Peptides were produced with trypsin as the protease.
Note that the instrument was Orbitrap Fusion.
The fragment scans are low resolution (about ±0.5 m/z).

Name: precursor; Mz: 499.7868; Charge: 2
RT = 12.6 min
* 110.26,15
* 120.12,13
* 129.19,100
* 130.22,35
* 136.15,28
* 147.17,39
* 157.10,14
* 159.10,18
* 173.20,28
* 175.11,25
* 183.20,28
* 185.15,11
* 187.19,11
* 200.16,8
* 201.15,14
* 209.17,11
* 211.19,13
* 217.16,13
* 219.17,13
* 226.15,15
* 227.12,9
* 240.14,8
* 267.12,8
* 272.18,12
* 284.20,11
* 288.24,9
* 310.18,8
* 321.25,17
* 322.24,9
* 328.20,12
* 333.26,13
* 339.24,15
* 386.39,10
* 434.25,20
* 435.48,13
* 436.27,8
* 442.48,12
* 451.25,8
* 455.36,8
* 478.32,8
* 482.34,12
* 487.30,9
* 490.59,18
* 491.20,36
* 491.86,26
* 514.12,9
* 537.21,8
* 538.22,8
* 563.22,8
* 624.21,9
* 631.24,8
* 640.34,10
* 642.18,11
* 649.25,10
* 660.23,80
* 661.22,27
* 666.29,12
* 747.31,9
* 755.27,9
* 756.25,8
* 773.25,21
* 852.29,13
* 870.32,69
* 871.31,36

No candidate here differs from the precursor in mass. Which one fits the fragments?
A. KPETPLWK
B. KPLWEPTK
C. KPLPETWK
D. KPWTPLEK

Option C. b and y ions that find a matching peak: 10 for A, 8 for B, 13 for C and 6 for D.

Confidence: firm, 99%
Marked peaks: 129.19 [y1-H2O]; 147.17 [y1]; 159.10 [imm W]; 209.17 [b2-NH3]; 226.15 [b2]; 321.25 [b3-H2O]; 333.26 [y2]; 339.24 [b3]; 434.25 [y3]; 491.20 [precursor-H2O^2]; 563.22 [y4]; 649.25 [b6-NH3]; 660.23 [y5]; 661.22 [y5 iso1]; 666.29 [b6]; 773.25 [y6]; 870.32 [y7]; 871.31 [y7 iso1]